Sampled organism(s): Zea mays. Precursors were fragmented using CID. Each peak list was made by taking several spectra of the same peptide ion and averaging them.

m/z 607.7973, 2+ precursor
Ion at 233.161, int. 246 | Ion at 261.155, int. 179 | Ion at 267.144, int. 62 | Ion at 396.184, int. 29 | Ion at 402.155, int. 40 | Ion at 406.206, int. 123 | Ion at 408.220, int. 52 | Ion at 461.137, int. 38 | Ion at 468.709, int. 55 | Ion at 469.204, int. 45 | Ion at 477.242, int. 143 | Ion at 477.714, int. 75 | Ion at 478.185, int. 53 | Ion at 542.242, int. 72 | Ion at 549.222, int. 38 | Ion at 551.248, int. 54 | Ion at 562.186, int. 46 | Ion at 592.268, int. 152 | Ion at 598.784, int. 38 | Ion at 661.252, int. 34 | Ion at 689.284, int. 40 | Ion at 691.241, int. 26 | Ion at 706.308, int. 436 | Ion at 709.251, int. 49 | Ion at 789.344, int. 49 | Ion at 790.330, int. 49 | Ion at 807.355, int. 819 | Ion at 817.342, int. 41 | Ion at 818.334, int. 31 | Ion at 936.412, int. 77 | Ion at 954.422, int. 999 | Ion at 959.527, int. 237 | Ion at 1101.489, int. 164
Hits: {"LFFTNDAC(cam)VK": "almost certain"}
Mods: carbamidomethylation on C8
Molecular formula: C55H83N13O16S
Fragment matches:
Ion at 233.161, int. 246 [a2] | Ion at 261.155, int. 179 [b2] | Ion at 267.144, int. 62 [?] | Ion at 396.184, int. 29 [int. FFT] | Ion at 402.155, int. 40 [int. TNDA] | Ion at 406.206, int. 123 [y3] | Ion at 408.220, int. 52 [b3] | Ion at 461.137, int. 38 [int. NDAC(cam)] | Ion at 468.709, int. 55 [y8-H2O++] | Ion at 469.204, int. 45 [y8-NH3++] | Ion at 477.242, int. 143 [y4] | Ion at 477.714, int. 75 [y8++] | Ion at 478.185, int. 53 [int. FTND] | Ion at 542.242, int. 72 [y9-H2O++] | Ion at 549.222, int. 38 [?] | Ion at 551.248, int. 54 [y9++] | Ion at 562.186, int. 46 [?] | Ion at 592.268, int. 152 [y5] | Ion at 598.784, int. 38 [p-H2O++] | Ion at 661.252, int. 34 [?] | Ion at 689.284, int. 40 [y6-NH3] | Ion at 691.241, int. 26 [?] | Ion at 706.308, int. 436 [y6] | Ion at 709.251, int. 49 [?] | Ion at 789.344, int. 49 [y7-H2O] | Ion at 790.330, int. 49 [y7-NH3] | Ion at 807.355, int. 819 [y7] | Ion at 817.342, int. 41 [?] | Ion at 818.334, int. 31 [?] | Ion at 936.412, int. 77 [y8-H2O] | Ion at 954.422, int. 999 [y8] | Ion at 959.527, int. 237 [?] | Ion at 1101.489, int. 164 [y9]